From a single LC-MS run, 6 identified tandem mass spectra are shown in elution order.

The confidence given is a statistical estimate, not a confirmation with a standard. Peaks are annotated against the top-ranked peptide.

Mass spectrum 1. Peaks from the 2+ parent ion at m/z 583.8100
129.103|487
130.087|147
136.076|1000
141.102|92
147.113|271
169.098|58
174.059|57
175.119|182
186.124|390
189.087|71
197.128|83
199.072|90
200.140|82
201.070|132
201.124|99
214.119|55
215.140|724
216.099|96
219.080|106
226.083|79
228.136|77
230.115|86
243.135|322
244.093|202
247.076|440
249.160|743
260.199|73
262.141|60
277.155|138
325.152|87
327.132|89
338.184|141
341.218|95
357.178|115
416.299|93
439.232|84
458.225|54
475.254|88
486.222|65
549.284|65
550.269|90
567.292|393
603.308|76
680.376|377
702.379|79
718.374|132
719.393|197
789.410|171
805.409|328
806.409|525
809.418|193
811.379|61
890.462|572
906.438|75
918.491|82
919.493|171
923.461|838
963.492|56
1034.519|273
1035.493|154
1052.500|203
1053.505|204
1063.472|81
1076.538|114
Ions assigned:
y1 +K	147.113
y2 +D	262.141
y4 +NV	475.254
y5 +Q	603.308
y6 +V	702.379
y7 +S	789.410
y8 +T	890.462
b2 +YI	277.155
b7	806.409
y1-H2O	129.103
y1-NH3	130.087
y4-NH3	458.225
a2	249.160
immonium Y	136.076
Potential peptides:
  YITSVQNVDK | very high

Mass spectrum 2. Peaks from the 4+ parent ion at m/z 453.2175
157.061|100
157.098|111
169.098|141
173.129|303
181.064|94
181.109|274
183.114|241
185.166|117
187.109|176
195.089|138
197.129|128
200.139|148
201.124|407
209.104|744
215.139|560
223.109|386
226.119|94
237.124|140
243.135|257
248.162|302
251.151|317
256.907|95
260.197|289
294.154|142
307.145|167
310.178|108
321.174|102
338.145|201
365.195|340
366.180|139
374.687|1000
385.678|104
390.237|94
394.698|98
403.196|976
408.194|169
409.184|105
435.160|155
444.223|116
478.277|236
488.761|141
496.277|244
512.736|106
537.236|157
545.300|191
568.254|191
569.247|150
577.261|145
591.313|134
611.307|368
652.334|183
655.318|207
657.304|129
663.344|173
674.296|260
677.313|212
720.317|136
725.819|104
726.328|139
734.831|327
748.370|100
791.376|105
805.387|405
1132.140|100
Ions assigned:
y2 +C[Carbamidomethyl]K	307.145
y3 +T	408.194
y4 +E	537.236
y5 +H	674.296
y8++ +NHV	512.736
y9++ +E	577.261
y11++ +SL	677.313
y12++ +D	734.831
b2 +LE	243.135
y9-H2O++	568.254
y12-H2O++	725.819
a2	215.139
Potential peptides:
  LEVDSLENHVHETC[Carbamidomethyl]K | very high

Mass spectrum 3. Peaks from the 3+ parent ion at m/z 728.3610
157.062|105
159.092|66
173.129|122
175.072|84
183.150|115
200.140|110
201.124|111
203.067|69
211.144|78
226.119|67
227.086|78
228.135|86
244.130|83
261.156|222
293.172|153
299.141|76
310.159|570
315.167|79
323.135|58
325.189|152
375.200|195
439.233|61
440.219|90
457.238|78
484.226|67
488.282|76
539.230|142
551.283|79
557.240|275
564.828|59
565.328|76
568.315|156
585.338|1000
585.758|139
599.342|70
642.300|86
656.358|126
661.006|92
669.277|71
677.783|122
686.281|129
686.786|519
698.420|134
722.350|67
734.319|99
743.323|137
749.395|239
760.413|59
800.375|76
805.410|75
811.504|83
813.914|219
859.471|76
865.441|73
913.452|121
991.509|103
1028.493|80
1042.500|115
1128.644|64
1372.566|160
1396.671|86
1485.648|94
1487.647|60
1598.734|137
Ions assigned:
y2 +NK	261.156
y3 +N	375.200
y4 +L	488.282
y5 +P	585.338
y5++	293.172
y6 +L	698.420
y7 +L	811.504
y10++ +RDD	599.342
y11++ +N	656.358
y12++ +W	749.395
y13++ +E	813.914
y14+++ +K[Biotin]	661.006
b2 +SD	203.067
b3 +K[Biotin]	557.240
b4 +E	686.281
b9	1372.566
b9++	686.786
b10 +L	1485.648
b10++	743.323
b11 +L	1598.734
y2-NH3	244.130
y5-NH3	568.315
y13-NH3++	805.410
b3-H2O	539.230
b9-H2O++	677.783
b10-H2O++	734.319
a2	175.072
precursor-H2O+++	722.350
int LP-CO	183.150
int LN-CO	200.140
int LP	211.144
int LN	228.135
int PLN	325.189
int PLNN	439.233
int K[Biotin]E	484.226
immonium W	159.092
Potential peptides:
  SDK[Biotin]EWNRDDLLPLNNK | high

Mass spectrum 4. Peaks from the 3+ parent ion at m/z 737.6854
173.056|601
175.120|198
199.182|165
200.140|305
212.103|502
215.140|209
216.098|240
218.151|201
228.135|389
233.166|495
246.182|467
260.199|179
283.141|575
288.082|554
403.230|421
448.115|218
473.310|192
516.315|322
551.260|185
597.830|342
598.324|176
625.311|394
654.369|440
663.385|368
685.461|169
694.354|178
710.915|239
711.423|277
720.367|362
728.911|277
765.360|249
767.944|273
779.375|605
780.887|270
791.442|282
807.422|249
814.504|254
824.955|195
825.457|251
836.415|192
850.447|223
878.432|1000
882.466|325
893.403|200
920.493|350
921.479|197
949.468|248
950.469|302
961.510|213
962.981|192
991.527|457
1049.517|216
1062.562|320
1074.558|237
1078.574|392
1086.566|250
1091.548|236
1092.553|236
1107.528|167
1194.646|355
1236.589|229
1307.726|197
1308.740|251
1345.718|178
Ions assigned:
y2 +VK	246.182
y4 +NI	473.310
y6 +LV	685.461
y7 +E	814.504
y10 +NEH	1194.646
y10++	597.830
y11 +L	1307.726
y11++	654.369
y12++ +L	710.915
y13++ +N	767.944
y14++ +N	824.955
y15++ +D	882.466
b2 +N[Deamidated]G	173.056
b3 +D	288.082
b4 +C[Carbamidomethyl]	448.115
y12++ M+1	711.423
y14++ M+1	825.457
y11 M+1	1308.740
Potential peptides:
  N[Deamidated]GDC[Carbamidomethyl]DNNLLNEHELVNIVK | very high

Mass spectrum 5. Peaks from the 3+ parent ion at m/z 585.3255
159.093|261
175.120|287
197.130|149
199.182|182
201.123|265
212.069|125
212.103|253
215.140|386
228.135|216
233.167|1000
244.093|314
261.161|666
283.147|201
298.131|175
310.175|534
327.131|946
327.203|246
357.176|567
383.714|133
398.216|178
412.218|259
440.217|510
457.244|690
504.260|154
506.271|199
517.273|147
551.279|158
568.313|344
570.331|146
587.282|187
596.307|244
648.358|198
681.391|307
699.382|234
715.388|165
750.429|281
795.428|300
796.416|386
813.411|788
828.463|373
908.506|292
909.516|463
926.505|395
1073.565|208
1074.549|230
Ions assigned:
y2 +YK	310.175
y3 +F	457.244
y4 +I	570.331
y5 +E	699.382
y6 +N	813.411
y7 +I	926.505
y8 +F	1073.565
b5	568.313
b6 +I	681.391
b7 +F	828.463
y3-NH3	440.217
y7-H2O	908.506
b5-NH3	551.279
b13-H2O++	795.428
int PND	327.131
int INE	357.176
int PNDIF	587.282
Potential peptides:
  IKPNDIFINEIFYK | very high

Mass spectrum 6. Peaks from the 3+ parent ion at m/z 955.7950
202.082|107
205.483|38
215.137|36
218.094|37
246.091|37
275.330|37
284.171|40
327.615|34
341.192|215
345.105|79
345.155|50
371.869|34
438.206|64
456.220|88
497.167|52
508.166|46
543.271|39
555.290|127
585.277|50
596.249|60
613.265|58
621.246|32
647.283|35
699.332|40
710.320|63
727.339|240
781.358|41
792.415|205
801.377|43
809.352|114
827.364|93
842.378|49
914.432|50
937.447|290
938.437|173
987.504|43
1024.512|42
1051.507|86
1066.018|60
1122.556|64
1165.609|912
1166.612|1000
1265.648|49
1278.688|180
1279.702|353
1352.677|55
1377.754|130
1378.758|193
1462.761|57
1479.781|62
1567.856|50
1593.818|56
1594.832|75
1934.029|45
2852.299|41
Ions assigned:
y6	801.377
y8 +HI	1051.507
y10 +TL	1265.648
y11 +S	1352.677
y19++	1066.018
y20++ +L	1122.556
b3 +DDN	345.105
b4 +Y	508.166
b5 +L	621.246
y15-NH3++	914.432
Potential peptides:
  DDNYLLSAGADYTISTLHINSFMFR at M+1 | high

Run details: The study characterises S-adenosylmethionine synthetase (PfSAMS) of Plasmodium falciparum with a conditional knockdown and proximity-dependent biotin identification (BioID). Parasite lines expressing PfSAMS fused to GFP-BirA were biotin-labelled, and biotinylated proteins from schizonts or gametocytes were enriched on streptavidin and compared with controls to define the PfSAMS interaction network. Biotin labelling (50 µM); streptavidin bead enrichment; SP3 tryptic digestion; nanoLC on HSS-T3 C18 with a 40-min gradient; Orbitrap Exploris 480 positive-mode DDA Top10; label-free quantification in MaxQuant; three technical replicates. Sample details: organism: Plasmodium falciparum; strain: NF54; extract: streptavidin pull-down of biotinylated proteins; method: nanoLC-MS/MS Orbitrap Exploris 480 DDA positive mode. Proteins were proteolysed with trypsin. Ions fragmented via HCD.